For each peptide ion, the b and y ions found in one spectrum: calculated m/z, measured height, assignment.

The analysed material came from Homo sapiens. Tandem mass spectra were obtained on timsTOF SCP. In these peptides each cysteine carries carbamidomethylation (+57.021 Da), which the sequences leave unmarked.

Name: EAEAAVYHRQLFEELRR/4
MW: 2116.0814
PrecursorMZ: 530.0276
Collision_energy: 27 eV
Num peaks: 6
287.177 670 y4^2+
425.233 799 y6^2+
573.347 505 y4
692.384 999 y10^2+
773.916 905 y11^2+
849.458 482 y6

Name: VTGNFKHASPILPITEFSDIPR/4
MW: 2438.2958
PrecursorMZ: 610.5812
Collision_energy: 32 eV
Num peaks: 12
272.172 999 y2
385.256 858 y3
471.743 794 b9^2+
500.283 423 y4
576.812 819 b11^2+
587.315 756 y5
633.354 730 b12^2+
734.383 435 y6
788.946 819 b15^2+
853.467 871 b16^2+
863.426 909 y7
964.473 256 y8

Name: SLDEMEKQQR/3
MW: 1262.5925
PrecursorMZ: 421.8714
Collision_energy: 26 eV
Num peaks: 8
303.178 302 y2
410.211 302 y6^2+
431.236 703 y3
474.732 539 y7^2+
532.245 381 y8^2+
559.331 999 y4
688.374 368 y5
819.414 210 y6

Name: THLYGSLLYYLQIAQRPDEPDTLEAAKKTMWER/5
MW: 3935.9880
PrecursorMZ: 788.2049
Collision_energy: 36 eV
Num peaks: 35
311.144 490 y4^2+
352.198 794 b3
425.716 633 y6^2+
443.245 526 b8^2+
489.763 446 y7^2+
490.241 571 y3
515.261 187 b4
524.777 812 b9^2+
525.282 714 y8^2+
560.800 722 y9^2+
572.283 277 b5
606.308 285 b10^2+
621.281 339 y4
625.322 616 y10^2+
659.315 571 b6
662.850 580 b11^2+
681.864 705 y11^2+
722.329 642 y5
726.880 508 b12^2+
732.387 384 y12^2+
772.399 919 b7
783.422 464 b13^2+
838.427 508 y14^2+
850.424 80 y6
885.483 508 b8
902.949 999 y15^2+
960.462 856 y16^2+
978.519 401 y7
1008.988 839 y17^2+
1009.547 303 b17^2+
1048.546 464 b9
1049.556 518 y8
1120.593 205 y9
1131.581 366 b19^2+
1249.636 80 y10